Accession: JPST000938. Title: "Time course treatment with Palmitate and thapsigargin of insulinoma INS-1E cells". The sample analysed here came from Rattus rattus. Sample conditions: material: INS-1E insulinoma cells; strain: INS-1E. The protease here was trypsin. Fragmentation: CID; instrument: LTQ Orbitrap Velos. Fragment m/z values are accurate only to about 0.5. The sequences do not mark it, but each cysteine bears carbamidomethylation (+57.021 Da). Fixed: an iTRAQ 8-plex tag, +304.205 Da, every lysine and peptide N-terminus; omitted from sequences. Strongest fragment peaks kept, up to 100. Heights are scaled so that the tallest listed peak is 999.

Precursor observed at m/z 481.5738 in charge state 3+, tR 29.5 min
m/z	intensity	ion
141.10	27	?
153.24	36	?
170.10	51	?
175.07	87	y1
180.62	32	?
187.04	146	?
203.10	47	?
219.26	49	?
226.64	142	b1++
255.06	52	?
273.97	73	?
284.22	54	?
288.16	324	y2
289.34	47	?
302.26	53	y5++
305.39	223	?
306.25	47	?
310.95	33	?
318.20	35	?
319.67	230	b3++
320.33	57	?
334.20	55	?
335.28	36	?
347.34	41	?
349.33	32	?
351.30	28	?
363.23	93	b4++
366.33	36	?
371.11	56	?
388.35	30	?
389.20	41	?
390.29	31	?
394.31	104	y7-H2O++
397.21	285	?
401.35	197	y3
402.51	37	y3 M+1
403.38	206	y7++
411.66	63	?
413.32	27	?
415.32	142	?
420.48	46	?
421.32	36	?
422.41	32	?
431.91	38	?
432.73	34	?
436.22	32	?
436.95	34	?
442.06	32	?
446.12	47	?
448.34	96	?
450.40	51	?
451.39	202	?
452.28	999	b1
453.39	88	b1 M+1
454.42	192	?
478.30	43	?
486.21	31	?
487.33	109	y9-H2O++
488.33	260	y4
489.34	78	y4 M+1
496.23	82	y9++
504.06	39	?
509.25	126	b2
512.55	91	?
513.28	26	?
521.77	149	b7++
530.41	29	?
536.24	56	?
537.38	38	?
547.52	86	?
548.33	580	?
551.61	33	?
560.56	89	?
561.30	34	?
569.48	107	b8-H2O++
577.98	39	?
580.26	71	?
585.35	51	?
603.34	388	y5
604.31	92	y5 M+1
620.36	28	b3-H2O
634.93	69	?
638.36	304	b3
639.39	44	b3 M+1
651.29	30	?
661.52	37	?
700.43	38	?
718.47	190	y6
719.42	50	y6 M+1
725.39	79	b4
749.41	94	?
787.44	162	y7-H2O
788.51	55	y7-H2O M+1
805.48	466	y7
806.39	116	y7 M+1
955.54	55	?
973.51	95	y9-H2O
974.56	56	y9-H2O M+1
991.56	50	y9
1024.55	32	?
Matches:
- M(+15.99)GESDDSILR 0.99
Molecular formula: C51[13C]7H99N16[15N]O23S | Calculated mass: 1441.7026 Da | Mass error: -2.1 ppm | Matched intensity: 56% | Backbone bonds with an ion: 9 of 9 | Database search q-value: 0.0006 | Precursor neutral mass: 1441.700 Da | Order not fixed by the main ion series: none